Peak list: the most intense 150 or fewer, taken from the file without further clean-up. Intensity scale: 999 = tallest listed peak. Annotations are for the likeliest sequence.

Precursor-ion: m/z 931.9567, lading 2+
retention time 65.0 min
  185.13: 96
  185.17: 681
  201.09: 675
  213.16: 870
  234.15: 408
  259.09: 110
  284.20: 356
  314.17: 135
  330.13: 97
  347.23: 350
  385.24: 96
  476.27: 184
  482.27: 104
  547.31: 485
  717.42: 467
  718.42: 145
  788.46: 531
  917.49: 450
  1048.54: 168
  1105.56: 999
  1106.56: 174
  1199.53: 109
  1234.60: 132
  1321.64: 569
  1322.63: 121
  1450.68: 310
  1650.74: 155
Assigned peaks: y2 = 234.15, y3 = 347.23, y4 = 476.27, y5 = 547.31, y7 = 717.42, y8 = 788.46, y9 = 917.49, y10 = 1048.54, y11 = 1105.56, y12 = 1234.60, y13 = 1321.64, y14 = 1450.68, y16 = 1650.74, b2 = 213.16, b3 = 284.20, a2 = 185.17, int. LA = 185.13, int. AE = 201.09, int. EE = 259.09, int. LAE = 314.17, int. AEE = 330.13, y7 isotope = 718.42, y11 isotope = 1106.56
Sequences that fit:
  VLAEESEGMEAGLAEISK - 99%
Modifications: none; Theoretical neutral mass: 1861.8979 Da; Error: +0.5 ppm; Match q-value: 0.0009; Measured neutral mass: 1861.899 Da

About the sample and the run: The proteins packaged in purified particles of medusavirus, a large DNA virus from hot spring water that infects Acanthamoeba, were identified. A single shotgun proteomics run of the purified virions was acquired. Virions purified by sucrose gradient, lysed in 0.5% SDS at 65°C, TCA precipitated, reduced with DTT, alkylated with iodoacetamide, trypsin digested; nanoLC-MS/MS on EASY-nLC 1200 with Q Exactive Plus, Mascot search. Sample conditions: organism: Medusavirus; material: purified virus particles; extract: whole virion proteins, tryptic digest; genome: AP018495. Cleavage enzyme: trypsin. Recorded on Q Exactive Plus.